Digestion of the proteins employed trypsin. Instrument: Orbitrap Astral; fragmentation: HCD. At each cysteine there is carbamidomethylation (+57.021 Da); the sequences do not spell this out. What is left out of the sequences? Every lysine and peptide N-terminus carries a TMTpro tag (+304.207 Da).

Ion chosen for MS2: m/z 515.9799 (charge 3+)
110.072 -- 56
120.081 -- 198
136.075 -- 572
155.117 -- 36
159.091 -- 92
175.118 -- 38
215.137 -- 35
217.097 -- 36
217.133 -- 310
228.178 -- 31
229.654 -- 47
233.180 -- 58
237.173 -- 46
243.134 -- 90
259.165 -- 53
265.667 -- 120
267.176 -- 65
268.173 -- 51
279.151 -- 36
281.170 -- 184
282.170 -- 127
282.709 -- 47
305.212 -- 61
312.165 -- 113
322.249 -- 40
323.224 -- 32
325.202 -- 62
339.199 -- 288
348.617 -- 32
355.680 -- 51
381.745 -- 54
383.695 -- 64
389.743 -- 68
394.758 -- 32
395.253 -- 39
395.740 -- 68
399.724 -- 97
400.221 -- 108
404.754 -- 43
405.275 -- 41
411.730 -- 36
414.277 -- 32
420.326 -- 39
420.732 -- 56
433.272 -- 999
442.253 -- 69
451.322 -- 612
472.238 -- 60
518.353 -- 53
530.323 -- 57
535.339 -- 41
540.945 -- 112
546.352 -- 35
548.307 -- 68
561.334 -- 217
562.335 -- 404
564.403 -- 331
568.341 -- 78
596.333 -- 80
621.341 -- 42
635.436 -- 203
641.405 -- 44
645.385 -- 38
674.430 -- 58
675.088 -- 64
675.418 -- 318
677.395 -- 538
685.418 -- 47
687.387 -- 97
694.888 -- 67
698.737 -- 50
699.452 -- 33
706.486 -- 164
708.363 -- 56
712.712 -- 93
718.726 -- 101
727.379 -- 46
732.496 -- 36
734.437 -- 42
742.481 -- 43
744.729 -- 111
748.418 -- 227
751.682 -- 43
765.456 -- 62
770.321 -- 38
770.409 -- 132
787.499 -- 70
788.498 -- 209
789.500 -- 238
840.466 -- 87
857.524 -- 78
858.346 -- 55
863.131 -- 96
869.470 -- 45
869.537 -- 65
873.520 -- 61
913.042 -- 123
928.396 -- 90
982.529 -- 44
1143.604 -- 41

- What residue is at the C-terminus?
  That is lysine (K).

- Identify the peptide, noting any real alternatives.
  1. QPFYAALK [99%]

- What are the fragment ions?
  120.081  imm. F
136.075  imm. Y
282.709  y2++
305.212  intact tag
405.275  a1
433.272  b1
451.322  y1
530.323  b2
564.403  y2
635.436  y3
677.395  b3
706.486  y4
840.466  b4
869.537  y5
982.529  b6

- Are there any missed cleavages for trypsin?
  No site was missed.

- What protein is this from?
  Gamma-butyrobetaine dioxygenase (BBOX1, O75936), residues 308 to 315.